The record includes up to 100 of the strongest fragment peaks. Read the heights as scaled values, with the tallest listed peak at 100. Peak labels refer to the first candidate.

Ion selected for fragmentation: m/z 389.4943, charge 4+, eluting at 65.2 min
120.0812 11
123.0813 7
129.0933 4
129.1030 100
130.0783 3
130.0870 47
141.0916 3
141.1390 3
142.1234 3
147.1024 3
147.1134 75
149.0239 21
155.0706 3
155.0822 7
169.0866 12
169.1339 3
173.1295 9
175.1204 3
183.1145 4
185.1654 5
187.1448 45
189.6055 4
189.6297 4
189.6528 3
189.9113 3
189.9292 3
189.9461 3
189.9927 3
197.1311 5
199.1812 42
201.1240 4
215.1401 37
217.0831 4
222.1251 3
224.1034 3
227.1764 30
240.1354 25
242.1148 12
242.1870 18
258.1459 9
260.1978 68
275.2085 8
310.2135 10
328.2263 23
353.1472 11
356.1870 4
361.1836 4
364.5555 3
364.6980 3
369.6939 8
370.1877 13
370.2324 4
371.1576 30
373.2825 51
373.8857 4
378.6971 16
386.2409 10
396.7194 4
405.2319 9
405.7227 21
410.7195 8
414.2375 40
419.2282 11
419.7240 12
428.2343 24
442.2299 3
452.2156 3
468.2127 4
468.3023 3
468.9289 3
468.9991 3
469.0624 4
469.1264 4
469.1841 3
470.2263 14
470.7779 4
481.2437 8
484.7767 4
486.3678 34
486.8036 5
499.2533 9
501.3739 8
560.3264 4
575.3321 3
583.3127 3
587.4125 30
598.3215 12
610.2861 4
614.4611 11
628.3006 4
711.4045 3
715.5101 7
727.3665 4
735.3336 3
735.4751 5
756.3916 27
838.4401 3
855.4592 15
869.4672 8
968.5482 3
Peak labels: 147.1134 [y1 +K]; 260.1978 [y2 +L]; 373.2825 [y3 +L]; 187.1448 [y3(2+)]; 486.3678 [y4 +L]; 587.4125 [y5 +T]; 258.1459 [b2 +KE]; 386.2409 [b3 +K]; 756.3916 [b7]; 378.6971 [b7(2+)]; 855.4592 [b8 +V]; 428.2343 [b8(2+)]; 968.5482 [b9 +L]; 484.7767 [b9(2+)]; 129.1030 [y1-18]; 130.0870 [y1-17]; 242.1870 [y2-18]; 240.1354 [b2-18]; 369.6939 [b7-18(2+)]; 370.1877 [b7-17(2+)]; 838.4401 [b8-17]; 419.2282 [b8-18(2+)]; 419.7240 [b8-17(2+)]; 155.0822 [int PG]; 197.1311 [int LT-18]; 199.1812 [int LL-28]; 215.1401 [int LT]; 217.0831 [int SE]; 224.1034 [int PGS-18]; 227.1764 [int LL]; 242.1148 [int PGS]; 310.2135 [int LTL-18]; 328.2263 [int LTL]; 371.1576 [int PGSE]; 470.2263 [int PGSEV]; 583.3127 [int PGSEVL]
Proposed peptide: KEKPGSEVLTLLLK
Match confidence: 99%
Modified residues: none
Intensity explained: 69%
Backbone bonds with an ion: 9 of 13
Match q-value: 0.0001
Taxon: Homo sapiens
Stretches of unproven order: K1-E2, P4-E7

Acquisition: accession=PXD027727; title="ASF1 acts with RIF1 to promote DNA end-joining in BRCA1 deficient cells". In terms of species, the sample is from Homo sapiens. Sample conditions: strain: HEK293T; material: cells; genotype: SFB tag knock-in at endogenous RIF1 N-terminus; treatment: bait: SFB-RIF1; extract: chromatin fraction, tandem affinity purification. The sample was digested using trypsin. Acquired on Q Exactive HF with HCD.